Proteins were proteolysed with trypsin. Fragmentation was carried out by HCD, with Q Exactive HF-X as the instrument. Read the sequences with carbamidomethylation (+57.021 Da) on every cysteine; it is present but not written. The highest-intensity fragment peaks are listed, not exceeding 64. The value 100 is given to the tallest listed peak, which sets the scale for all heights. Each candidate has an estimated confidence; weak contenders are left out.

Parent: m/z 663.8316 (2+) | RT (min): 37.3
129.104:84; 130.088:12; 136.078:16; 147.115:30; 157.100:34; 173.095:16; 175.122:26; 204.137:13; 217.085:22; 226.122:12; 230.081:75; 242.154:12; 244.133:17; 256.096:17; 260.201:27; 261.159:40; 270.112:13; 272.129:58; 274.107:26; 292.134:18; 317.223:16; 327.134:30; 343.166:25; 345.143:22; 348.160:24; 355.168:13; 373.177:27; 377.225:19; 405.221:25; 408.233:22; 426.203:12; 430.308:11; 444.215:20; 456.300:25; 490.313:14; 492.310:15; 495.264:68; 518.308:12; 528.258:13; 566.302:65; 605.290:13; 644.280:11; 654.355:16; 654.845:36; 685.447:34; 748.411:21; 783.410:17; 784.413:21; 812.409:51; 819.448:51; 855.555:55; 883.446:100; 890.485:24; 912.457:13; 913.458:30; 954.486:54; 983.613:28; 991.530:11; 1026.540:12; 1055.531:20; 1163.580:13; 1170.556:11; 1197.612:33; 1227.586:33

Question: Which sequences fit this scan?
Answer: VGDTAAM(+15.99)VASFNK
Est. probability: 0.99

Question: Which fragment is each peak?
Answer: 129.104 [a2], 130.088 [y1-NH3], 147.115 [y1], 157.100 [b2], 173.095 [int. TA], 217.085 [int. DT], 244.133 [a3], 256.096 [int. GDT-H2O], 261.159 [y2], 272.129 [b3], 274.107 [int. GDT], 345.143 [int. GDTA], 355.168 [b4-H2O], 373.177 [b4], 405.221 [int. VASF], 408.233 [y3], 426.203 [b5-H2O], 444.215 [b5], 495.264 [y4], 566.302 [y5], 605.290 [y12-H2O++], 644.280 [b7-H2O], 748.411 [y7-CH4SO], 812.409 [y7], 819.448 [y8-CH4SO], 883.446 [y8], 890.485 [y9-CH4SO], 954.486 [y9], 991.530 [y10-CH4SO], 1055.531 [y10], 1163.580 [y12-CH4SO], 1170.556 [y11], 1227.586 [y12]

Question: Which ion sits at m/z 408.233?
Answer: The annotation at m/z 408.233 is y3, which stands for the last 3 residues (FNK), charge 1+.

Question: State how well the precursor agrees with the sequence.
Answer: Theoretical m/z = 663.8216, thus error = +15.1 ppm.